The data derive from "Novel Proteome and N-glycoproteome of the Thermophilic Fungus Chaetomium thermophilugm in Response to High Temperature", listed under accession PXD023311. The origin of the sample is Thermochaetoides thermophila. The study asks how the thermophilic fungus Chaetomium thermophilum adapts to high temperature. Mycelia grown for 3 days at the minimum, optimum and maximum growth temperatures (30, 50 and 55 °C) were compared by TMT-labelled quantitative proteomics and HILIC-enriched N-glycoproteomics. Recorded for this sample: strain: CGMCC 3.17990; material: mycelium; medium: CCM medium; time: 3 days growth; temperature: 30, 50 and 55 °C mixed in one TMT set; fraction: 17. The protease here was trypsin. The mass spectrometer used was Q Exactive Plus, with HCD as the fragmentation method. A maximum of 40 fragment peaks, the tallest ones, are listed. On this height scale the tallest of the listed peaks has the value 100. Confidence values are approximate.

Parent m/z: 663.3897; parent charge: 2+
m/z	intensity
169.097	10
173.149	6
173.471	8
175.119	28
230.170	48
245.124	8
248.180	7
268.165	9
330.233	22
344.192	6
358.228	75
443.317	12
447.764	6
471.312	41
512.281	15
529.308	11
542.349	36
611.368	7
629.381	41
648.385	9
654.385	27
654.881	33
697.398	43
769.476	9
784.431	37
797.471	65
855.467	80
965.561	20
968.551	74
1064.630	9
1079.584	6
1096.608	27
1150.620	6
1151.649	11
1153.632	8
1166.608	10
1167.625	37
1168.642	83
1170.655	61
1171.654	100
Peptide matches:
  (+229.16)-QIASPAPAVSR (near certain, 99%)
PTMs: a TMT 6/10/11-plex tag on the N-terminus | Elemental formula: C55[13C]4H101N16[15N]O17 | Explained intensity: 67% | From protein: Meiotically up-regulated protein Msb1/Mug8 domain-containing protein (CTHT_0057410, G0SCJ0) | Protein positions: 961-971
Identified fragments: 169.097 -> internal PA; 175.119 -> y1; 230.170 -> cleaved tag; 245.124 -> y2-17; 268.165 -> internal PAV; 330.233 -> a1; 344.192 -> y3-17; 358.228 -> b1; 443.317 -> a2; 471.312 -> b2; 512.281 -> y5-17; 529.308 -> y5; 542.349 -> b3; 611.368 -> b4-18; 629.381 -> b4; 654.385 -> p-18^2; 654.881 -> p-17^2; 697.398 -> y7; 769.476 -> a6; 784.431 -> y8; 797.471 -> b6; 855.467 -> y9; 965.561 -> b8; 968.551 -> y10; 1064.630 -> b9